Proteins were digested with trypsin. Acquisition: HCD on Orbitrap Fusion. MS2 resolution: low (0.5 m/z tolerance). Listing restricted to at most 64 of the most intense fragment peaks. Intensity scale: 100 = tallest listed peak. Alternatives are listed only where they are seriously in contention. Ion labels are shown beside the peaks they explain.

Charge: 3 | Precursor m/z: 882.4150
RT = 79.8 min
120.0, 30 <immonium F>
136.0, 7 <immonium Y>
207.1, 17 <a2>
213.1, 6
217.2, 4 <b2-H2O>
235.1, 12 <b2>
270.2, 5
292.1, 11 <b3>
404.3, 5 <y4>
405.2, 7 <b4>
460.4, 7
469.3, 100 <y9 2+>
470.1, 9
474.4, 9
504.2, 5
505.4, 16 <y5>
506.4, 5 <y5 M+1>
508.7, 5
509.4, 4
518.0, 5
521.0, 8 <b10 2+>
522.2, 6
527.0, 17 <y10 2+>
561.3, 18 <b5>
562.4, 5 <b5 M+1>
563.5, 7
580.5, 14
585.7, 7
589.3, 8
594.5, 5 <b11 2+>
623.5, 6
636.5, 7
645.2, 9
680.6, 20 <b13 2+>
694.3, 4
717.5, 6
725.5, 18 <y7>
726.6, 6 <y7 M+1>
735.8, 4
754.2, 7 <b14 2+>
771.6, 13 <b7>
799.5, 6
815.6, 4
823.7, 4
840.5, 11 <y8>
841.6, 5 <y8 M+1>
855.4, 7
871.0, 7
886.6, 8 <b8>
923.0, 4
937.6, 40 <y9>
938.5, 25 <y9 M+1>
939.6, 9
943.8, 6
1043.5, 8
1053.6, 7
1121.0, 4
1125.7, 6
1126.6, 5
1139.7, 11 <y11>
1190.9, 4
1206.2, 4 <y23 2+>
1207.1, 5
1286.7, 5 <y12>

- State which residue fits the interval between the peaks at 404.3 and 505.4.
  The gap is 101.1, which matches threonine (T), residue mass 101.0.

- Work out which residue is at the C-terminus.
  Arginine, i.e. R.

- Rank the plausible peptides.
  {"AYGLRPIDGPFGDFSDPDGYTSAAR": "confident"}